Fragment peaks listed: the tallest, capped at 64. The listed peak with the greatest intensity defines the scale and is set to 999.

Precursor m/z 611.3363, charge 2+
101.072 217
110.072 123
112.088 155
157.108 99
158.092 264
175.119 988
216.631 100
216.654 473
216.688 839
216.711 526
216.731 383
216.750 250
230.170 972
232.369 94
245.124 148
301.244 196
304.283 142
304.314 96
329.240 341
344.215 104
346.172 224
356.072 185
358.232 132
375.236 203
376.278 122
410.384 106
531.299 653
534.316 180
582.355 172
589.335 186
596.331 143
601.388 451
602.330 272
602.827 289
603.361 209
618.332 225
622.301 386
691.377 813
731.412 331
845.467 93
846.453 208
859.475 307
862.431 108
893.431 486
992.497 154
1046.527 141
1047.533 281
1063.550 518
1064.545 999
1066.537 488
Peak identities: {"Imm-Q": 101.072, "Imm-R-NH3": 112.088, "y1-H2O": 157.108, "y1-NH3": 158.092, "y1": 175.119, "intact tag": 230.170, "y2-NH3": 245.124, "a1": 301.244, "b1": 329.240, "y3-NH3": 346.172, "b3": 531.299, "precursor-H2O(2+)": 602.330, "precursor-NH3(2+)": 602.827, "b4": 618.332, "y6": 691.377, "b5": 731.412, "b6": 859.475, "y8": 893.431}
Shortlist: {"[+229.1629]-VSDSLQTSR": "99%"}
Modified residues: a TMT 6/10/11-plex tag on the N-terminus
Elemental formula: C47[13C]4H89N14[15N]O19
Calculated mass: 1220.6564 Da
Error: +1.4 ppm
Share of listed intensity explained: 45%
Bond coverage: 6 of 8
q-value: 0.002
Source protein: Early endosome antigen 1 (Eea1, A0A8I6AIN6)
Residues the ladder does not order: S2-D3, T7-S8

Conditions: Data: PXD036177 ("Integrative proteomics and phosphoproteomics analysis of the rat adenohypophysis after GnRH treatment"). This one is from Rattus norvegicus. Sample conditions: material: adenohypophysis; multiplexed conditions: negative control and GnRH (gonadorelin) treated. Proteins were proteolysed with trypsin. Instrument: Q Exactive HF (fragmentation by HCD).